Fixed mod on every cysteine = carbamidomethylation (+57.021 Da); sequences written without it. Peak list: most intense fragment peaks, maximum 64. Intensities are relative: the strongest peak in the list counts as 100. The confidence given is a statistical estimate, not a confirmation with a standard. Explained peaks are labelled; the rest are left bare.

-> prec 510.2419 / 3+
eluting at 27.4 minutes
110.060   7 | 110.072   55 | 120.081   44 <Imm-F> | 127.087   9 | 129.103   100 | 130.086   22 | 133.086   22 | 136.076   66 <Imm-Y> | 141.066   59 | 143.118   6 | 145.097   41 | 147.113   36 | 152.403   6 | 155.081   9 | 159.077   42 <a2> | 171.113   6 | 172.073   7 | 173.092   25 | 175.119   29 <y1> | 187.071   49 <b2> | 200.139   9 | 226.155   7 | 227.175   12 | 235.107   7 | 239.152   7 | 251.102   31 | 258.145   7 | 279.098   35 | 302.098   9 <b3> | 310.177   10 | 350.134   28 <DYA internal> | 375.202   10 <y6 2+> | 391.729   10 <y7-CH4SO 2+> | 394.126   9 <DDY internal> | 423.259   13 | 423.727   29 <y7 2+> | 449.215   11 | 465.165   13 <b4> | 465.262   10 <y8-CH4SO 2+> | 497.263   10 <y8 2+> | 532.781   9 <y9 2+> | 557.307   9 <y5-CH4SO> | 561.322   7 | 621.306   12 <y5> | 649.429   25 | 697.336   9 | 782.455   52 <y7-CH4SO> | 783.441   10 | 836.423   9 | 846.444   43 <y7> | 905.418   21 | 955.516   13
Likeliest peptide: ADDYAFPKGELM(+15.99)R, near certain
Modifications: oxidation on M12
Molecular formula: C67H101N17O22S
Theoretical neutral mass: 1527.7028 Da
Precursor error: +0.7 ppm
Explained intensity: 43%
From protein: Enoyl-[acyl-carrier-protein] reductase [NADH] (fabI, A0A0H3CEH0)
Position in protein: 2-14
Species: Caulobacter vibrioides
Measured neutral mass: 1527.704 Da
Residues whose order the peaks leave open: A1-D2, G9-M12

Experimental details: The sample under study is from Caulobacter vibrioides. Experimental condition: strain: NA1000 derivative; material: cells; extract: anti-FLAG co-immunoprecipitation after formaldehyde crosslinking. The digestion used trypsin. Mass spectrometer Q Exactive Plus, fragmentation HCD.